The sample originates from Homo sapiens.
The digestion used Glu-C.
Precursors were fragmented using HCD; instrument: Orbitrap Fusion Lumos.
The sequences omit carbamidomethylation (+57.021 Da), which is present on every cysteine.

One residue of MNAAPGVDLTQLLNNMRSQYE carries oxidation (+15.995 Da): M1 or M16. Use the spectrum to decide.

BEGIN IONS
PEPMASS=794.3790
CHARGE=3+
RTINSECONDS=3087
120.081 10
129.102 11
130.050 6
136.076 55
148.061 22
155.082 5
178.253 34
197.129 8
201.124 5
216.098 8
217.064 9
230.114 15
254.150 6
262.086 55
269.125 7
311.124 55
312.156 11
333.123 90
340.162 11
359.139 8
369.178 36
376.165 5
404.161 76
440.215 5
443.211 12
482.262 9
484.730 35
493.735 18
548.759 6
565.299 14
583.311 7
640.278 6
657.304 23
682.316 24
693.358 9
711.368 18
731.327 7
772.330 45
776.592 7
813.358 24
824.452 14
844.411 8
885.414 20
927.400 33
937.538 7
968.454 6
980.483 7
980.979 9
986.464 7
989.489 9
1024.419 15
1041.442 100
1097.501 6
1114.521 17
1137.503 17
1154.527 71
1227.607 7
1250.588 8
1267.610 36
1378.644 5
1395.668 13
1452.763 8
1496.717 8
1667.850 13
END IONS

Take b3+ at 333.123, b4+ at 404.161 and y8+ at 1041.442: this evidence fits M1 and not M16. The site turns out to be M1: M[Oxidation]NAAPGVDLTQLLNNMRSQYE.

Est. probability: 0.99
Matched peaks: 130.05: y1-H2O+; 136.08: immonium Y; 148.06: y1+; 155.08: int(PG); 216.10: int(SQ); 230.11: int(TQ); 254.15: int(PGV); 262.09: b2+; 269.13: b3-CH4SO+; 311.12: y2+; 333.12: b3+; 340.16: b4-CH4SO+; 369.18: int(PGVD); 376.17: a4+; 404.16: b4+; 482.26: int(PGVDL); 583.31: int(PGVDLT); 640.28: b7-NH3+; 657.30: b7+; 682.32: y5+; 772.33: b8+; 813.36: y6+; 885.41: b9+; 927.40: y7+; 968.45: b10-H2O+; 980.48: y17-H2O++; 980.98: y17-NH3++; 986.46: b10+; 989.49: y17++; 1024.42: y8-NH3+; 1041.44: y8+; 1097.50: b11-NH3+; 1114.52: b11+; 1137.50: y9-NH3+; 1154.53: y9+; 1227.61: b12+; 1250.59: y10-NH3+; 1267.61: y10+; 1378.64: y11-NH3+; 1395.67: y11+; 1496.72: y12+